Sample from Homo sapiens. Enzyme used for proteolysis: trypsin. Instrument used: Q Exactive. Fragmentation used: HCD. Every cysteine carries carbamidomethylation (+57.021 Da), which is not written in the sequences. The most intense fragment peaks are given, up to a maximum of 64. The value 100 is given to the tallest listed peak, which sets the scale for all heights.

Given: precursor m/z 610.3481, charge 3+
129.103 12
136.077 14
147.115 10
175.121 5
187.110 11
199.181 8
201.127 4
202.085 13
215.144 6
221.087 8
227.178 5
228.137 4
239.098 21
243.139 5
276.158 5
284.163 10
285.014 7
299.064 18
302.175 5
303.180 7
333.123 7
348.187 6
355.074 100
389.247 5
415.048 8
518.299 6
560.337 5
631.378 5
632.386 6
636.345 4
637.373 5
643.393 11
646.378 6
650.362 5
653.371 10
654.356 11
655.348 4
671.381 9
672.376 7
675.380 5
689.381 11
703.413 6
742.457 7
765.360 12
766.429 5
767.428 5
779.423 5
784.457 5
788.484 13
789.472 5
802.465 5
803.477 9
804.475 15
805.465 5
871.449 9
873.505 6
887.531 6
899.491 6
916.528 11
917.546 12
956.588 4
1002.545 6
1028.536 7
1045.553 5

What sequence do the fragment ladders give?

From precursor m/z 610.3481 and charge 3+, the neutral mass comes to 1828.022 Da.

Take water plus a proton (19.018) as the start and read the y series from the C-terminus:
y1 147.115: +128.097 = K
y2 276.158: +129.043 = E
y3 389.247: +113.089 = L/I
y4 560.337: +171.090 = K(+43.01)
y5 689.381: +129.044 = E
y6 802.465: +113.084 = L/I
y7 916.528: +114.063 = N
y8 1045.553: +129.025 = E
Last y -> MH+ (whole peptide): 783.48 = unidentified residues

The b-ion series, read from the N-terminus, with a start of 1.007 (one proton):
b ion 671.381: +670.374 = unidentified residues
b ion 784.457: +113.076 = L/I

Result: (670.374 Da)LENLEK(carb)LEK, incomplete where a mass is shown. Any L could be I.

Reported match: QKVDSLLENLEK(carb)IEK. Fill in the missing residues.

The gap of 670.374 is QKVDSL, calculated 670.365.
Total: 1827.994 Da calculated, 1828.022 Da from the precursor.

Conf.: fairly confident
Ion assignments:
mz,ion
129.103,y_1-H2O
654.356,b_6-NH3
689.381,y_5
916.528,y_7
147.115,y_1
653.371,b_6-H2O
671.381,b_6
1028.536,y_8-NH3
899.491,y_7-NH3
1045.553,y_8
276.158,y_2
767.428,b_7-NH3
784.457,b_7
802.465,y_6
389.247,y_3
560.337,y_4